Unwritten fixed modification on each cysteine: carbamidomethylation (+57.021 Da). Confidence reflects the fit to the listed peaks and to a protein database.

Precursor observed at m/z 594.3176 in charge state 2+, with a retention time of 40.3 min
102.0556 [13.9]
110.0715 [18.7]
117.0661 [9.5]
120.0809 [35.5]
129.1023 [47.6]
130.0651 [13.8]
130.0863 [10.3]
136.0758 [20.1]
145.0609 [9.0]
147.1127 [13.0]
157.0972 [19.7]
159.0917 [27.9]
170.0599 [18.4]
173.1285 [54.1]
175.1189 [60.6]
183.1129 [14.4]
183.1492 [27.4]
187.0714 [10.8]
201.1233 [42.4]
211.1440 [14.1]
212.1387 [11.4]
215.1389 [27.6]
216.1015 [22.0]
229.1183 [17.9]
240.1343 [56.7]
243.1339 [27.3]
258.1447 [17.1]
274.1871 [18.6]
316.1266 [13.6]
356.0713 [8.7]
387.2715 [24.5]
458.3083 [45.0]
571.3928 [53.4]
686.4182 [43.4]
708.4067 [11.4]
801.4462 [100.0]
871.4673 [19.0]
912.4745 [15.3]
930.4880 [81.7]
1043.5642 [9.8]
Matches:
1. GSLEDDLALVR [99%]
Modifications: none
Molecular formula: C50H86N14O19
Error: +1.1 ppm
Backbone bonds with an ion: 9 of 10
Protein match: Vitamin K-dependent protein Z (prozb, A0A1S3MXU2)
Location: 268-278
Organism: Salmo salar
Ions assigned:
mz,ion
175.1189,y1
274.1871,y2
387.2715,y3
458.3083,y4
571.3928,y5
686.4182,y6
801.4462,y7
930.4880,y8
1043.5642,y9
145.0609,b2
258.1447,b3
912.4745,y8-H2O
240.1343,b3-H2O
117.0661,a2
173.1285,int(SL-CO)
183.1129,int(SL-H2O)
201.1233,int(SL)
215.1389,int(LE-CO)
229.1183,int(DL)
243.1339,int(LE)
102.0556,immonium E

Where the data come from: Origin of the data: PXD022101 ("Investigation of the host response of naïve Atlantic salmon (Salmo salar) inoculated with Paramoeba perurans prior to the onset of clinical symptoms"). The sample is from Salmo salar. Sample conditions: material: blood serum. Peptides were generated by digestion with trypsin. The peptide ions were fragmented by HCD; the mass spectrometer was Q Exactive.